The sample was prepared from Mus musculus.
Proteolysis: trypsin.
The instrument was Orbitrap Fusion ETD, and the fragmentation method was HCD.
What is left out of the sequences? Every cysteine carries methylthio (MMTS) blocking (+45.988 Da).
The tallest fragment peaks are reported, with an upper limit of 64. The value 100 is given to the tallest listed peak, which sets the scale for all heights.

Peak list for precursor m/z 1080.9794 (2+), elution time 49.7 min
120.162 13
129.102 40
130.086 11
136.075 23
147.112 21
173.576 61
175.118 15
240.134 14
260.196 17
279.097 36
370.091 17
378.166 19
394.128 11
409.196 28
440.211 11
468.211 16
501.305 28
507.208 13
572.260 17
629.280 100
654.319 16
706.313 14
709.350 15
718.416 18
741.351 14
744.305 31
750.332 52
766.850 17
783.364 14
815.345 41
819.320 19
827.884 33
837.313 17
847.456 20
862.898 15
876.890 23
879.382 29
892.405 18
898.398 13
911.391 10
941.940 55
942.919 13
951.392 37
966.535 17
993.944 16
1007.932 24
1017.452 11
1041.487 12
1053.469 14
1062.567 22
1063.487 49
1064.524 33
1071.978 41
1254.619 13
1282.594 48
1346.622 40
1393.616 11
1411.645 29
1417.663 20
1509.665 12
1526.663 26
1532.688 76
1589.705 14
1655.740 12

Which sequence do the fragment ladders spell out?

The precursor ion at m/z 1080.9794 carries charge 2+, so its neutral mass is 2159.944 Da.

Starting from water plus a proton (19.018), the y series reads from the C-terminus:
y1 147.112: +128.094 = K
y2 260.196: +113.084 = L/I
y3 409.196: +149.000 = C(+45.99)
y4 572.260: +163.064 = Y
y5 629.280: +57.020 = G
y6 744.305: +115.025 = tentatively D
y7 815.345: +71.040 = A
y? 1282.594: +467.249 = a gap of unknown composition
y? 1411.645: +129.051 = E
y? 1526.663: +115.018 = D
Mass difference, last y ion to MH+: 634.29 = a gap of unknown composition

b series | from N-terminus | start H+ (1.007):
b2 279.097: +278.090 = a gap, perhaps D + Y, or F + M, or M + M(+15.99)
b3 378.166: +99.069 = V
b4 507.208: +129.042 = E
b6 750.332: +243.124 = a gap, perhaps D + K, or R + S
b7 879.382: +129.050 = E
b? 1346.622: +467.240 = a gap of unknown composition
b? 1417.663: +71.041 = A
b? 1532.688: +115.025 = tentatively D
b? 1589.705: +57.017 = G

Across the two ladders, b 507.208 to the complement of y 1526.663: 128.09 = K

Result: [278.090 Da]VEKDE[467.240 Da]A[115.025 Da]GYCLK, incomplete where a mass is shown. Any L could be I.

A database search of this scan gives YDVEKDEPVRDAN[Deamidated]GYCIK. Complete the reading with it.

- YD: calculated 278.090, observed 278.090
- PVRD: calculated 467.249, observed 467.240
- N[Deamidated]: calculated 115.027, observed 115.025
Peptide mass: 2159.950 Da (calculated).

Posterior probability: 0.98
Peak labels: 129.10 (y1-H2O); 130.09 (y1-NH3); 136.08 (imm. Y); 147.11 (y1); 260.20 (y2); 279.10 (b2); 370.09 (int(GYC)); 378.17 (b3); 409.20 (y3); 507.21 (b4); 572.26 (y4); 629.28 (y5); 654.32 (int(PVRDAN[Deamidated])); 706.31 (y12²⁺); 744.31 (y6); 750.33 (b6); 766.85 (b13²⁺); 815.35 (y7); 827.88 (y14²⁺); 876.89 (b15²⁺); 879.38 (b7); 892.41 (y15²⁺); 941.94 (y16²⁺); 951.39 (b16²⁺); 1007.93 (b17²⁺); 1071.98 (p-H2O²⁺); 1282.59 (y11); 1346.62 (b11); 1393.62 (y12-H2O); 1411.65 (y12); 1417.66 (b12); 1526.66 (y13); 1532.69 (b13); 1589.71 (b14)